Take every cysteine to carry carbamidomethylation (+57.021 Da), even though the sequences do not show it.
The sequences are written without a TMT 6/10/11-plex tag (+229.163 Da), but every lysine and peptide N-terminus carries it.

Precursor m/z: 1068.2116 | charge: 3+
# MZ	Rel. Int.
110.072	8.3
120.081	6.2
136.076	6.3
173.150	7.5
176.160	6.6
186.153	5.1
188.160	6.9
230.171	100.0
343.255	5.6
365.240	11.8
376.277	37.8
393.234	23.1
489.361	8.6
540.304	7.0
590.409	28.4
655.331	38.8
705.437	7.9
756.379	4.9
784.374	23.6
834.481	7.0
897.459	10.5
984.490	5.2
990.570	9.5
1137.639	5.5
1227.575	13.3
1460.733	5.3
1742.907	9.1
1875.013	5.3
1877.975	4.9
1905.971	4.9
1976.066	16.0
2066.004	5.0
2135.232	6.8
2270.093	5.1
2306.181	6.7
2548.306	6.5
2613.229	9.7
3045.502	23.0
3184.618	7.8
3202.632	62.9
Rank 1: YFDEISQDTGKYCFGVEDTLK - firm
Modified residues: only the fixed ones
Elemental formula: C136[13C]12H223N28[15N]3O45S
Precursor mass error: -0.6 ppm
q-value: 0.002
From protein: Eukaryotic peptide chain release factor subunit 1 (ETF1, P62495)
Protein positions: 290-310
Neutral mass: 3201.613 Da
Order not fixed by the main ion series: Q7-D8, G10-K11
Marked peaks: 120.081 [immonium F]; 136.076 [immonium Y]; 230.171 [intact tag]; 365.240 [a1]; 376.277 [y1]; 393.234 [b1]; 489.361 [y2]; 540.304 [b2]; 590.409 [y3]; 655.331 [b3]; 705.437 [y4]; 756.379 [a4]; 784.374 [b4]; 834.481 [y5]; 897.459 [b5]; 984.490 [b6]; 990.570 [y7]; 1137.639 [y8]; 1227.575 [b8]; 1460.733 [y10]; 1742.907 [b11]; 1875.013 [y12]; 1877.975 [a12]; 1905.971 [b12]; 1976.066 [y13]; 2066.004 [b13]; 2270.093 [b15]; 2306.181 [y16]; 2548.306 [y18]; 2613.229 [b18]; 3202.632 [prec]

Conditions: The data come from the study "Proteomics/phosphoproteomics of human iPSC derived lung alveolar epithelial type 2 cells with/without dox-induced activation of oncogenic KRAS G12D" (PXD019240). The sample was sourced from Homo sapiens. The proteins were cleaved with trypsin. MS instrument: Q Exactive HF-X. These are deconvoluted peaks, so an ion of higher charge, the precursor included, can appear at its 1+ m/z.